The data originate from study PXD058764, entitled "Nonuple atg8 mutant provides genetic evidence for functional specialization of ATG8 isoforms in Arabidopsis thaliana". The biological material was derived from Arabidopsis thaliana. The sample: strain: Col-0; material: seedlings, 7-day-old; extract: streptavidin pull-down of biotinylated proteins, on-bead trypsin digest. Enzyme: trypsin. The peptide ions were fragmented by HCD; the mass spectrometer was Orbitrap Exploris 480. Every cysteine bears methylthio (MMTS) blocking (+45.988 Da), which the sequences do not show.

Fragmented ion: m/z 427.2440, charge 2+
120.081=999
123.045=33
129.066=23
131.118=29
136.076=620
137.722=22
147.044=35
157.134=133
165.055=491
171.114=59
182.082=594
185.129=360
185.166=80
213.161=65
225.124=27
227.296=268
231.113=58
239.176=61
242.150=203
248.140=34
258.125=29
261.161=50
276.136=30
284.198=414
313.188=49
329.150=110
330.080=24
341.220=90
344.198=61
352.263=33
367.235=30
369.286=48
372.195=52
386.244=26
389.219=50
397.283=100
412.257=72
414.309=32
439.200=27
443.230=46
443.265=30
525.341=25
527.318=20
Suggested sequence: LAVLQFY (probable)
Chemical formula: C43H64N8O10 | Precursor error: -1.3 ppm | Share of listed intensity explained: 73% | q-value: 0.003 | Termini: one end was not made by the enzyme | Residues whose order the peaks leave open: L1-A2
Identified fragments: 120.081 = imm(F), 136.076 = imm(Y), 157.134 = a2, 171.114 = internal-AV, 182.082 = y1, 185.129 = b2, 185.166 = internal-VL-CO, 213.161 = internal-VL, 242.150 = internal-LQ, 248.140 = internal-QF-CO, 276.136 = internal-QF, 284.198 = b3, 329.150 = y2, 341.220 = internal-VLQ, 369.286 = a4, 389.219 = internal-LQF, 397.283 = b4, 412.257 = internal-AVLQ, 439.200 = y3-H2O, 525.341 = b5